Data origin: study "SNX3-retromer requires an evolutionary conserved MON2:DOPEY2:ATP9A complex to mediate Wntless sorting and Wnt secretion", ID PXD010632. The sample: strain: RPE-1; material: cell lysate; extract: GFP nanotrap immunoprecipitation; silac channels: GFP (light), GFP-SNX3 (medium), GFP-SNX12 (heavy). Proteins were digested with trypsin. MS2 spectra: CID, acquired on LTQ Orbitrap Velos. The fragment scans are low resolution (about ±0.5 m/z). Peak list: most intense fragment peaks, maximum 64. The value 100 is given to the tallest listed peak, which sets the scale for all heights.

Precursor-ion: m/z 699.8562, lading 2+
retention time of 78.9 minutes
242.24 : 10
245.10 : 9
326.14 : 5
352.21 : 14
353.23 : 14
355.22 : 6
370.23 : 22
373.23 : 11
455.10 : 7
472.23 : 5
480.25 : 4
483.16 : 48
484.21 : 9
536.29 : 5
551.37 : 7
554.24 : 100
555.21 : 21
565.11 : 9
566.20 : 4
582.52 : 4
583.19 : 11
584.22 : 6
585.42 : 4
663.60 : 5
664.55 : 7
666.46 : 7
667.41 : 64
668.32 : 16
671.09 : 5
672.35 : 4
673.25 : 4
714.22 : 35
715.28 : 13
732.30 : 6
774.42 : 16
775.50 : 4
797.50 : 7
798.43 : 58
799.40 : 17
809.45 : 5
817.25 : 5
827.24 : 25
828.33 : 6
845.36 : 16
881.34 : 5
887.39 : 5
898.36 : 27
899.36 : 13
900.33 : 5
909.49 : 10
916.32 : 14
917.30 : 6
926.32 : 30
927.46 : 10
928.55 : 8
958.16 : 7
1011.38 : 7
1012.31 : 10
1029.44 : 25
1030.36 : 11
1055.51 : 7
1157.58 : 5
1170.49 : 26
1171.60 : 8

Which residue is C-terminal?
Lysine [K].

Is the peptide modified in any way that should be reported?
Yes, the peptide bears a heavy SILAC label on K12.

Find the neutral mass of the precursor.
Using (m/z − 1.00728) × 2, the mass is 1397.698 Da.

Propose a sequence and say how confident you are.
EVDEQMLAIQSK(+8.01)
Match confidence: 99%

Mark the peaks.
242.24 y2, 370.23 y3, 483.16 y4, 554.24 y5, 667.41 y6, 798.43 y7, 926.32 y8, 1055.51 y9, 1170.49 y10, 732.30 b6, 845.36 b7, 916.32 b8, 1029.44 b9, 1157.58 b10, 352.21 y3-18, 536.29 y5-18, 909.49 y8-17, 326.14 b3-18, 455.10 b4-18, 583.19 b5-18, 714.22 b6-18, 827.24 b7-18, 898.36 b8-18, 1011.38 b9-18, 1012.31 b9-17, 484.21 y4 13C, 555.21 y5 13C, 668.32 y6 13C, 799.40 y7 13C, 917.30 b8 13C, 927.46 y8 13C, 1030.36 b9 13C, 1171.60 y10 13C

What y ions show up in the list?
y2, y3, y4, y5, y6, y7, y8, y9 and y10.

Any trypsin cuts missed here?
There are none.

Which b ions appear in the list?
b6, b7, b8, b9 and b10.